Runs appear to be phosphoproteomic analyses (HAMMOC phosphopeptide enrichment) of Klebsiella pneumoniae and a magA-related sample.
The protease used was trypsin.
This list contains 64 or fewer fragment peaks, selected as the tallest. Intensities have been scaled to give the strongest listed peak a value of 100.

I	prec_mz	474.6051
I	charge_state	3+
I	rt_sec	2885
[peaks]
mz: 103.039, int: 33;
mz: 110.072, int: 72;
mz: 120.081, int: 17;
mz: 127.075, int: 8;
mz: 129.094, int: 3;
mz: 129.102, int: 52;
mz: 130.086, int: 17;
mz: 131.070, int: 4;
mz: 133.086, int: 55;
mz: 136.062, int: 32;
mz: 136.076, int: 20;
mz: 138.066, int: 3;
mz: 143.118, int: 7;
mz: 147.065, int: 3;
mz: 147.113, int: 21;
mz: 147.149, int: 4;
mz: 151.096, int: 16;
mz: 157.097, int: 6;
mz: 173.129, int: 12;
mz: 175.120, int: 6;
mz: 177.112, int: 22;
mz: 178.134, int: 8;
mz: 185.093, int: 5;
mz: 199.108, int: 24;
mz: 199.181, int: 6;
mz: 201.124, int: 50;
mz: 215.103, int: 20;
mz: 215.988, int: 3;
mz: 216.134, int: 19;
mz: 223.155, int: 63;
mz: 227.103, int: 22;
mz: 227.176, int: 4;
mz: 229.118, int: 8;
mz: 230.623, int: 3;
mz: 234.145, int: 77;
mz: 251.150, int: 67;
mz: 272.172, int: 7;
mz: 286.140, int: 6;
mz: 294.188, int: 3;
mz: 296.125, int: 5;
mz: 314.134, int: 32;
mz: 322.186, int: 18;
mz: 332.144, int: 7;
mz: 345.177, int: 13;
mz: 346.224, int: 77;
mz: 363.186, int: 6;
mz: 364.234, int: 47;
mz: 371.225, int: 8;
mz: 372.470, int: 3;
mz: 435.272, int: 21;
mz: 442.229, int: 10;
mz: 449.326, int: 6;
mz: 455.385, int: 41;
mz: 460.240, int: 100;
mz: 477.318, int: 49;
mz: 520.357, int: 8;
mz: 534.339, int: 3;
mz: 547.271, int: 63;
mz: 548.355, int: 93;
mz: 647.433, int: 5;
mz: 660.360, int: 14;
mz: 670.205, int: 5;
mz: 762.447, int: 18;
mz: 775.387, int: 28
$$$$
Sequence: HILIAVDLSPESK [high]
Calculated mass: 1420.7926 Da
Precursor mass error: +0.6 ppm
Share of listed intensity explained: 75%
Bonds covered: 11 of 12
Observed mass: 1420.793 Da
Stretches of unproven order: H1-I2
Fragment assignments:
147.113,y1
234.145,y2
363.186,y3
460.240,y4
230.623,y4²⁺
547.271,y5
660.360,y6
775.387,y7
251.150,b2
364.234,b3
477.318,b4
548.355,b5
762.447,b7
129.102,y1-H2O
130.086,y1-NH3
216.134,y2-H2O
345.177,y3-H2O
442.229,y4-H2O
346.224,b3-H2O
223.155,a2
449.326,a4
520.357,a5
157.097,internal-SP-CO
173.129,internal-LS-CO
185.093,internal-SP
199.108,internal-PE-CO
199.181,internal-IL-CO
201.124,internal-LS
215.103,internal-VD
227.103,internal-PE
227.176,internal-IL
229.118,internal-DL
286.140,internal-AVD
296.125,internal-SPE-H2O
314.134,internal-SPE
110.072,immonium H